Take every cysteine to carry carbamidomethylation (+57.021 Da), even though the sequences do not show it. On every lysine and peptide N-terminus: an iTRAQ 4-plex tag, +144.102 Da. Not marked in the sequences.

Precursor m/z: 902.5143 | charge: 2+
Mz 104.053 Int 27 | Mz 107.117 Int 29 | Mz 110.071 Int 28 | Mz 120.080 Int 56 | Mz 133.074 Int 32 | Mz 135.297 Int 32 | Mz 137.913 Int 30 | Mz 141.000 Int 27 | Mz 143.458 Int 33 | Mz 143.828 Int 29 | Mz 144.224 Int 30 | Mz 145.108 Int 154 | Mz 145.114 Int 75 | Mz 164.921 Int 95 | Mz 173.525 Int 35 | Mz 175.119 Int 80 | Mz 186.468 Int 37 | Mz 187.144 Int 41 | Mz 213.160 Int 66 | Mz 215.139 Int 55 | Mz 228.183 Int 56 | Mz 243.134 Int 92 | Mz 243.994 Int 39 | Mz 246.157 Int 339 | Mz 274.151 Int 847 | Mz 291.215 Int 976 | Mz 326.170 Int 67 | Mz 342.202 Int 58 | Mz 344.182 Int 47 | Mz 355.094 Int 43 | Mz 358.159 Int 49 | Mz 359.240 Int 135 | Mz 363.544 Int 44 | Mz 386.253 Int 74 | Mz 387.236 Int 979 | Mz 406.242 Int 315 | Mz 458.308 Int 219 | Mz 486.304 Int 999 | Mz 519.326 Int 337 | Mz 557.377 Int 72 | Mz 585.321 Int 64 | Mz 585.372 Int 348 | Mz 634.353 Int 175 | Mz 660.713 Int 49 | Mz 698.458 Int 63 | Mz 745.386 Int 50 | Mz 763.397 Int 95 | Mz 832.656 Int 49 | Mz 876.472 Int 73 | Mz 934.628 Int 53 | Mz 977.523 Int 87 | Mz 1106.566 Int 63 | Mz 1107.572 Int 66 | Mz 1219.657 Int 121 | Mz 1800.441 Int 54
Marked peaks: 486.304 is b3; 387.236 is b2; 291.215 is y1; 274.151 is b1; 585.372 is b4; 246.157 is a1; 519.326 is y3; 406.242 is y2; 458.308 is a3; 634.353 is y4; 145.108 is whole tag; 359.240 is a2; 1219.657 is y9; 763.397 is y5; 243.134 is internal LE; 977.523 is y7; 876.472 is y6; 557.377 is a4; 326.170 is internal LET-H2O; 213.160 is internal IV; 1107.572 is y8 isotope; 698.458 is b5; 1106.566 is y8; 342.202 is internal VLE; 215.139 is internal TL; 745.386 is y5-H2O; 358.159 is internal LED; 344.182 is internal LET; 187.144 is internal TL-CO
Possible peptides:
1. EIVVLETLEDIDK: 0.99
Modifications: only the fixed ones; Elemental formula: C75[13C]6H138N16[15N]2O27; Calculated mass: 1803.0121 Da; Share of listed intensity explained: 85%; Cleavages seen: 12 of 12; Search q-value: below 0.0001; Source protein: Reticulocalbin-1 (Rcn1, Q05186); Location: 199-211; Neutral mass: 1803.014 Da

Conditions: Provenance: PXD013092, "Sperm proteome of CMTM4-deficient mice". Taxonomy: Mus musculus. Recorded for this sample: material: sperm; itraq mix: Cmtm4 knockout and wild type. Digestion of the proteins employed trypsin. The data come from Q Exactive.